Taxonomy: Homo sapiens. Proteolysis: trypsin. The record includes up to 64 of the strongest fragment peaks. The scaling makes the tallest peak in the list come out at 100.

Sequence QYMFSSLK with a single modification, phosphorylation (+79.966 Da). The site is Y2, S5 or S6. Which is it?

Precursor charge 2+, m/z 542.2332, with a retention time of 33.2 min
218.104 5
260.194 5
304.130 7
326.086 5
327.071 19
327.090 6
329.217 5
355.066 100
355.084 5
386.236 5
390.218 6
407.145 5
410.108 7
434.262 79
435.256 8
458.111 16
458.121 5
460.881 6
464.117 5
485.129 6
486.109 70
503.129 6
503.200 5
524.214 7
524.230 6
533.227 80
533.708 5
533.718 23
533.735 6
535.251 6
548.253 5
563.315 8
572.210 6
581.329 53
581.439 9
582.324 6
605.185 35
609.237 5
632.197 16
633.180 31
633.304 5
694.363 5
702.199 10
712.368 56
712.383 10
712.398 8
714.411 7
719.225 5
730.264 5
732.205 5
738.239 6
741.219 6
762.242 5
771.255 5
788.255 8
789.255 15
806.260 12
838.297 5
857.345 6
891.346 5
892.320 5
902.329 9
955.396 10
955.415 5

When tested against y4 at 434.262, y5 at 581.329 and y6 at 712.368, the placement at Y2 holds and the placement at S5 does not. There is a fit between y4 at 434.262, y5 at 581.329 and y6 at 712.368 and Y2, and none between y4 at 434.262, y5 at 581.329 and y6 at 712.368 and S6. The modification is placed on Y2, which gives QY(+79.97)MFSSLK.

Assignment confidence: high, 99%
Fragment annotation:
  260.194 y2
  329.217 y3-H2O
  355.066 b2-NH3
  434.262 y4
  485.129 b3-H2O
  486.109 b3-NH3
  503.129 b3
  533.227 prec-H2O++
  533.718 prec-NH3++
  563.315 y5-H2O
  581.329 y5
  632.197 b4-H2O
  633.180 b4-NH3
  694.363 y6-H2O
  712.368 y6
  719.225 b5-H2O
  806.260 b6-H2O
  955.396 y7